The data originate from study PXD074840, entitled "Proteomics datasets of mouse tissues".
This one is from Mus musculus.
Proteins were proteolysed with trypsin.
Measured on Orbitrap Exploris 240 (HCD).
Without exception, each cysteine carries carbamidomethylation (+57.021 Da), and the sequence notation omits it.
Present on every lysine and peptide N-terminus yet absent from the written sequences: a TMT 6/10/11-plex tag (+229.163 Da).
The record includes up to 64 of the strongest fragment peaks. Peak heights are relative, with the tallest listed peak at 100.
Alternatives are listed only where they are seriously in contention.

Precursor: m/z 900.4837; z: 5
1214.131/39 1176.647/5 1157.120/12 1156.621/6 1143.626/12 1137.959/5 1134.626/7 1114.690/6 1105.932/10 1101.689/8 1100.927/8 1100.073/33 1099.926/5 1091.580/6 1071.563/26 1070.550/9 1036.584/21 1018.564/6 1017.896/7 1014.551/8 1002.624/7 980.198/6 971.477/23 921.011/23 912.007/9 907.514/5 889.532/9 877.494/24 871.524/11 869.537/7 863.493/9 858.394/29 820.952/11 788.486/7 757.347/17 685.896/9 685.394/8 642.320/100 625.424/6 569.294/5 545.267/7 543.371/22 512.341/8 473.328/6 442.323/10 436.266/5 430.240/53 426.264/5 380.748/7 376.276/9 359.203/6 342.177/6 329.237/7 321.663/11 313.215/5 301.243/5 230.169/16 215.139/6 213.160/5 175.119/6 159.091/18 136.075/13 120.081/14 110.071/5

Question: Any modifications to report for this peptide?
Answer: No, none.

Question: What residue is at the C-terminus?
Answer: Arginine (R)

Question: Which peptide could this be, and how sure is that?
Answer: VLTPTQVMNRPSSISWDGLDPGKLYTLVLTDPDAPSR (99%)

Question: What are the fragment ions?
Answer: 136.075 -> immonium Y, 159.091 -> immonium W, 175.119 -> y(1), 213.160 -> LV internal, 215.139 -> LT internal, 230.169 -> intact tag, 301.243 -> a(1), 321.663 -> y(6)^2, 329.237 -> b(1), 342.177 -> y(3)-NH3, 359.203 -> y(3), 430.240 -> y(4), 442.323 -> b(2), 512.341 -> PGK internal, 543.371 -> b(3), 545.267 -> y(5), 625.424 -> PGKL internal, 642.320 -> y(6), 685.394 -> b(10)^2, 685.896 -> b(10)^2 iso1, 757.347 -> y(7), 788.486 -> PGKLY internal, 820.952 -> b(13)^2, 858.394 -> y(8), 877.494 -> b(14)^2, 889.532 -> PGKLYT internal, 912.007 -> b(15)-H2O^2, 921.011 -> b(15)^2, 971.477 -> y(9), 980.198 -> b(23)^3, 1017.896 -> b(24)^3, 1036.584 -> y(17)^2, 1070.550 -> y(10), 1071.563 -> b(17)^2, 1100.073 -> b(18)^2, 1105.932 -> b(26)^3, 1143.626 -> b(27)^3, 1156.621 -> b(19)^2, 1157.120 -> b(19)^2 iso1, 1176.647 -> b(28)^3, 1214.131 -> b(20)^2

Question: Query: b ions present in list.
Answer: b1, b2, b3, b10, b13, b14, b15, b17, b18, b19, b20, b23, b24, b26, b27 and b28.

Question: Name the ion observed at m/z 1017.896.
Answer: m/z 1017.896 is identified as b(24)^3, representing the first 24 residues (VLTPTQVMNRPSSISWDGLDPGKL), charge 3+.